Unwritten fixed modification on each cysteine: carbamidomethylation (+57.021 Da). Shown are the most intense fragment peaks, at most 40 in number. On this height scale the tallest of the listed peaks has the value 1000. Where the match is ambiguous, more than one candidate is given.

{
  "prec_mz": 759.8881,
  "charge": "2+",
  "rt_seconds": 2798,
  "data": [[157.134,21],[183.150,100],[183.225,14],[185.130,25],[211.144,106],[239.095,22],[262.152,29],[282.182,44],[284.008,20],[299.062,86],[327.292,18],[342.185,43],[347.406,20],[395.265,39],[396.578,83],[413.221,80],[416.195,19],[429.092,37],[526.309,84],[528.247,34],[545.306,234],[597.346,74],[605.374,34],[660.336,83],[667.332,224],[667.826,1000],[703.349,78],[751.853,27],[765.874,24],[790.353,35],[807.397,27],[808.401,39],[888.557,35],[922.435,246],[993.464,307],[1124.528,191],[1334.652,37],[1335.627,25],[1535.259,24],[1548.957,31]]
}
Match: IAPLMAN[Deamidated]FDPSVSR (99%)
Modified residues: deamidation on N7 | Intensity explained: 73%
What each peak is:
| m/z | ion |
|---|---|
| 262.152 | y2 +SR |
| 545.306 | y5 +PSV |
| 660.336 | y6 +D |
| 807.397 | y7 +F |
| 922.435 | y8 +N[Deamidated] |
| 993.464 | y9 +A |
| 1334.652 | y12 +PLM |
| 667.826 | y12++ |
| 703.349 | y13++ +A |
| 185.130 | b2 +IA |
| 282.182 | b3 +P |
| 395.265 | b4 +L |
| 526.309 | b5 +M |
| 597.346 | b6 +A |
| 157.134 | a2 |
| 183.150 | int PL-CO |
| 211.144 | int PL |
| 342.185 | int PLM |
| 413.221 | int APLM |
| 528.247 | int PLMAN[Deamidated] |

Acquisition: The sample was prepared from Homo sapiens. The spectra were recorded with HCD fragmentation.